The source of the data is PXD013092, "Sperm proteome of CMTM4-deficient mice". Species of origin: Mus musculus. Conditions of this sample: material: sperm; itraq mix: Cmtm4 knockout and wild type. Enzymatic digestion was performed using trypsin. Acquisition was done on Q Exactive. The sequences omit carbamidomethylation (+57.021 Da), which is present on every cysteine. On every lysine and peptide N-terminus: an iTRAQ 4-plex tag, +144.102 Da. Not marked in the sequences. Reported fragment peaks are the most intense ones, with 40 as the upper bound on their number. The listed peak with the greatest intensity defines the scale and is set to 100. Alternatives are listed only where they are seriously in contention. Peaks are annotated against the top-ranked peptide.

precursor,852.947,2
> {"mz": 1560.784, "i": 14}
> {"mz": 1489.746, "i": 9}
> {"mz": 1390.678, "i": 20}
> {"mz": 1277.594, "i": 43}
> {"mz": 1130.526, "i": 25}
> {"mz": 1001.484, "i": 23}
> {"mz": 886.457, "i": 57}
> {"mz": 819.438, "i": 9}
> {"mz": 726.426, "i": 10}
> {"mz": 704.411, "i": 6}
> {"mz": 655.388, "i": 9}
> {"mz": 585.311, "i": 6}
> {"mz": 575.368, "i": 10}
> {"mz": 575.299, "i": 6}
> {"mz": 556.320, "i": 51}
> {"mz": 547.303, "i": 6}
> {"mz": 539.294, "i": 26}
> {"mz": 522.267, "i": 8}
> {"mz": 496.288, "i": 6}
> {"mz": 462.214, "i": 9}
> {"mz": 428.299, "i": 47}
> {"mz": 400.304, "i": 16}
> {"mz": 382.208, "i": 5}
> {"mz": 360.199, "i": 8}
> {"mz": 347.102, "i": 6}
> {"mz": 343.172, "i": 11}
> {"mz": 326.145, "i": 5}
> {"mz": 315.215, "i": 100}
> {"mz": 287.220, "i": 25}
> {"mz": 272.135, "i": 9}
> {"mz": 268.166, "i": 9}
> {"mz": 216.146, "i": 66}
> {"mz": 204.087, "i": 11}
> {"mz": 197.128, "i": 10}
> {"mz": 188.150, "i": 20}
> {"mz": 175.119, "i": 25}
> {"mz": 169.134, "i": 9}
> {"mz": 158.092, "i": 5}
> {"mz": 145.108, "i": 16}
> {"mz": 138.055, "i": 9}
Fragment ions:
m/z 145.108: intact tag
m/z 158.092: y1-NH3
m/z 169.134: internal-VP-CO
m/z 175.119: y1
m/z 188.150: a1
m/z 197.128: internal-VP
m/z 216.146: b1
m/z 268.166: internal-AVP
m/z 272.135: y2-NH3
m/z 287.220: a2
m/z 315.215: b2
m/z 343.172: y3-NH3
m/z 347.102: internal-DCA
m/z 360.199: y3
m/z 382.208: internal-PVAN
m/z 400.304: a3
m/z 428.299: b3
m/z 539.294: y5-NH3
m/z 556.320: y5
m/z 575.368: b4
m/z 655.388: y6
m/z 704.411: b5
m/z 726.426: y7
m/z 819.438: b6
m/z 886.457: y8
m/z 1001.484: y9
m/z 1130.526: y10
m/z 1277.594: y11
m/z 1390.678: y12
m/z 1489.746: y13
Ranking: {"AVIFEDCAVPVANR": "99%"}
Modified residues: only the fixed ones
Chemical formula: C72[13C]3H121N20[15N]O22S
Explained intensity: 90%
From protein: Isobutyryl-CoA dehydrogenase, mitochondrial (Acad8, Q9D7B6)
Taxon: Mus musculus
Observed mass: 1703.879 Da
Order not shown by the fragments: P10-V11, A12-N13